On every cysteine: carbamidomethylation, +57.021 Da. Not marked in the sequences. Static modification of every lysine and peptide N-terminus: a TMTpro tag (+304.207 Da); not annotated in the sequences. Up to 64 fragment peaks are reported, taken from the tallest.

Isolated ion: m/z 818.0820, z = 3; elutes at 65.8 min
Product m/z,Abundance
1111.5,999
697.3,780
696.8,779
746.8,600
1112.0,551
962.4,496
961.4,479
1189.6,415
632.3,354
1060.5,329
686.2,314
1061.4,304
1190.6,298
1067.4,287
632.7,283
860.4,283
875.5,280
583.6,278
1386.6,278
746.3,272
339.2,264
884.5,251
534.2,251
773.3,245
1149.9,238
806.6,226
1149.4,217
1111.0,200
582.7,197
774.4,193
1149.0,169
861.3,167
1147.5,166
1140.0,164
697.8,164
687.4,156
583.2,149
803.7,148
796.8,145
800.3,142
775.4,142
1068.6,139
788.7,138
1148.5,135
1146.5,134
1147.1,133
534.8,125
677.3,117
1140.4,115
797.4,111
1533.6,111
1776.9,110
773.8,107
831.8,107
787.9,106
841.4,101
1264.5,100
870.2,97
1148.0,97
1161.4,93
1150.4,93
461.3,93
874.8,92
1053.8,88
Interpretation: RTDGGEFPVEVTSSPLEDGR - confident, 99%
Modified residues: only the fixed ones | Theoretical neutral mass: 2451.2202 Da | Precursor error: +1.6 ppm | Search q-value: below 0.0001 | From protein: Uncharacterized protein (KY5_3950, A0A291QBM5) | Protein's organism: Streptomyces formicae
Matched peaks:
b3++: 339.2
b1+: 461.3
b7++ or a2+: 534.2
b8++: 582.7
b9++: 632.3
b3+: 677.3
y6+: 686.2
y6+ isotope: 687.4
b10++: 697.3
b11++: 746.8
y7+: 773.3
b12-H2O++: 787.9
b12++: 796.8
y8+: 860.4
y8+ isotope: 861.3
y9+: 961.4
b17++: 1053.8
y10+: 1060.5
b7+: 1067.4
b7+ isotope: 1068.6
b18++: 1111.5
b19++: 1140.0
b8-H2O+: 1146.5
b8-NH3+: 1147.5
y11+: 1189.6
y11+ isotope: 1190.6

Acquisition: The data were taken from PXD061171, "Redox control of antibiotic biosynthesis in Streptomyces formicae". Taxon: Streptomyces formicae. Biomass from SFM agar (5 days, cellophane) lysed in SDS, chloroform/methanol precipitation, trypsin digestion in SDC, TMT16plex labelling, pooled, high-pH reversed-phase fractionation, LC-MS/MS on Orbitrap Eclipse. Recorded for this sample: material: whole-cell biomass; medium: SFM agar; time: 5 days growth. Cleavage enzyme: trypsin. MS instrument: Orbitrap Eclipse | fragmentation: CID. MS2 resolution: low (0.5 m/z tolerance).